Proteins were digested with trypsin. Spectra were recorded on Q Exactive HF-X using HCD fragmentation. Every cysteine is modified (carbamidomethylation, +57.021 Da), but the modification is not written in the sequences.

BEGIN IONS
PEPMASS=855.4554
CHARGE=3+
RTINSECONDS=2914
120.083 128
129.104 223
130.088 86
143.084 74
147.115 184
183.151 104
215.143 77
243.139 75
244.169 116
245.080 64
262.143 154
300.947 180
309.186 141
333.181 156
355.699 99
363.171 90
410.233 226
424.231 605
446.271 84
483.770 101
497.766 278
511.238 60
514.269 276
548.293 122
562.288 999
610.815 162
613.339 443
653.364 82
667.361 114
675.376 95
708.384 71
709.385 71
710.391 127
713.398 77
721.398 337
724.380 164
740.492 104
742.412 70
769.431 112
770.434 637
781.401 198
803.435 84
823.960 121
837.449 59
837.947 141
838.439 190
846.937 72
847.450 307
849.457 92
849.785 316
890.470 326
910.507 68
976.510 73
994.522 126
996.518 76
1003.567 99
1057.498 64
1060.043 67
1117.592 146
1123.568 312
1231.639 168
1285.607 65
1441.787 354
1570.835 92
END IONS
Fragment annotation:
147.115,y1
262.143,y2
333.181,y3
446.271,y4
675.376,y6
803.435,y7
890.470,y8
1117.592,y10
1231.639,y11
1441.787,y13
721.398,y13²⁺
1570.835,y14
976.510,y17²⁺
514.269,b4
613.339,b5
710.391,b6
355.699,b6²⁺
847.450,b7
424.231,b7²⁺
994.522,b8
497.766,b8²⁺
1123.568,b9
562.288,b9²⁺
610.815,b10²⁺
667.361,b11²⁺
724.380,b12²⁺
781.401,b13²⁺
837.947,b14²⁺
1060.043,b18²⁺
129.104,y1-H2O
130.088,y1-NH3
849.457,p-H2O³⁺
849.785,p-NH3³⁺
245.080,internal ED
511.238,internal PHFE
120.083,imm(F)
Candidate peptides:
  IREDVPHFEPLNNLSQTQLADK, near certain
PTMs: none | Calculated monoisotopic mass: 2563.3031 Da | Precursor error: +16.1 ppm | Backbone bonds with an ion: 17 of 21 | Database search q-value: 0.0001 | Order not fixed by the main ion series: I1-D4, T17-Q18